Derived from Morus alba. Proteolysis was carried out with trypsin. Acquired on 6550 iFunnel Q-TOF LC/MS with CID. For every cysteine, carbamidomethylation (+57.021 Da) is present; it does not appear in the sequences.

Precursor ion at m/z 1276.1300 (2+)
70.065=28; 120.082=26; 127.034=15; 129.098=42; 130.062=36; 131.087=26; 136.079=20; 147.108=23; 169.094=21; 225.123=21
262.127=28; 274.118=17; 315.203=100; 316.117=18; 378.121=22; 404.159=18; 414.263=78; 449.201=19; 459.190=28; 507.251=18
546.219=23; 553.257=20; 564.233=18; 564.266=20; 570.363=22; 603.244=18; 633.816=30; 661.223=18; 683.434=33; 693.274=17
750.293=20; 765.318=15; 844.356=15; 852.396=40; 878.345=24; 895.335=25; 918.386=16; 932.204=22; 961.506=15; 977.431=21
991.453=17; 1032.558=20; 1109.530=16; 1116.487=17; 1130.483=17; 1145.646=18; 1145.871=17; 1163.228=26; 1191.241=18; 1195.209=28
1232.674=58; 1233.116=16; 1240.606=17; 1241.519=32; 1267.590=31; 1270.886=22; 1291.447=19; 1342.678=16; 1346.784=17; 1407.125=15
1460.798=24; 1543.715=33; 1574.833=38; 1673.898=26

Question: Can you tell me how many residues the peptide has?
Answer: 23 amino acid residues.

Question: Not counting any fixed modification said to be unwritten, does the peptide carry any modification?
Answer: No, none to report.

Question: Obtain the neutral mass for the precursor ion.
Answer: The m/z less the proton mass (1.00728), all multiplied by 2, is 2550.245 Da.

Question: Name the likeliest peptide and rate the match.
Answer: WSFDDVQVNDISLADYIGVVPAK (very likely, 90%)

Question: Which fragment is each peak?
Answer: 315.203 = y3 | 414.263 = y4 | 570.363 = y6 | 683.434 = y7 | 1032.558 = y10 | 1145.646 = y11 | 1232.674 = y12 | 1460.798 = y14 | 1574.833 = y15 | 1673.898 = y16 | 274.118 = b2 | 750.293 = b6 | 878.345 = b7 | 977.431 = b8 | 449.201 = internal DYIG | 70.065 = imm. P | 120.082 = imm. F

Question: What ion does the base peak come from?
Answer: m/z 315.203 = y3; the last 3 residues (PAK), charge 1+.

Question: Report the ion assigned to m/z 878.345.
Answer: Peak at m/z 878.345, assigned b7: the first 7 residues (WSFDDVQ), charge 1+.

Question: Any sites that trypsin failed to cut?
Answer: It has none.